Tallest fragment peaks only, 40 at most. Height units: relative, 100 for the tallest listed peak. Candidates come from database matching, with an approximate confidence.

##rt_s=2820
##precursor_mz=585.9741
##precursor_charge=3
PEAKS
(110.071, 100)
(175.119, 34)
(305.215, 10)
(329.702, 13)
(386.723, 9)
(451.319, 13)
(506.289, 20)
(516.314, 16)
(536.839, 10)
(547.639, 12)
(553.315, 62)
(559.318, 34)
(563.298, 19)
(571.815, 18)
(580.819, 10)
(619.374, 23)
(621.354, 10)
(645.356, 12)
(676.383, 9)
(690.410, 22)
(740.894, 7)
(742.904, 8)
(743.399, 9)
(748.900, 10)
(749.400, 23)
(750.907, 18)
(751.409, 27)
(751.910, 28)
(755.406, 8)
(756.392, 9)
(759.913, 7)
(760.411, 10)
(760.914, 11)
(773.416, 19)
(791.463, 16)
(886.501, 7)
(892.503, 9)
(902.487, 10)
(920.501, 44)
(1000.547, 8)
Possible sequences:
  [+304.2071]-RQS[+79.9663]NLQEVLER 99%
Elemental formula: C64[13C]7H124N21[15N]2O26P | Monoisotopic mass: 1754.9001 Da | Mass error: +0.2 ppm | Bond coverage: 6 of 10 | Protein match: Centriole and centriolar satellite protein OFD1 (OFD1, O75665) | Observed mass: 1754.900 Da | Residues whose order the peaks leave open: R1-S3, V8-E10
Fragment annotation: 175.119 y1 | 305.215 whole tag | 329.702 b3-98^2 | 386.723 b4-98^2 | 516.314 y4 | 553.315 parent-98^3 | 571.815 b7-98^2 | 621.354 b8-98^2 | 645.356 y5 | 755.406 y6-18 | 756.392 y6-17 | 773.416 y6 | 886.501 y7 | 1000.547 y8

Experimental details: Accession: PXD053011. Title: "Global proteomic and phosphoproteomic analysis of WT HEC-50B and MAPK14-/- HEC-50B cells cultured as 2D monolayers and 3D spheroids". Organism of origin: Homo sapiens. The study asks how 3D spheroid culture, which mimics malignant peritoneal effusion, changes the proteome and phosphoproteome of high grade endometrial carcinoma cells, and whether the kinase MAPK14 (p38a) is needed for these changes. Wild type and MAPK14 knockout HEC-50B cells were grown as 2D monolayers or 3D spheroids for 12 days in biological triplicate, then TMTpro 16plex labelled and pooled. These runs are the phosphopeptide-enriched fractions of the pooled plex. Experimental condition: strain: HEC-50B; material: cells; time: 12 days culture; extract: phosphopeptides (Fe-NTA enrichment); mixed conditions: wild type and MAPK14 knockout, 2D monolayer and 3D spheroid; fraction: 2. The digesting enzyme was trypsin. Instrument = Orbitrap Exploris 480; fragmentation = HCD.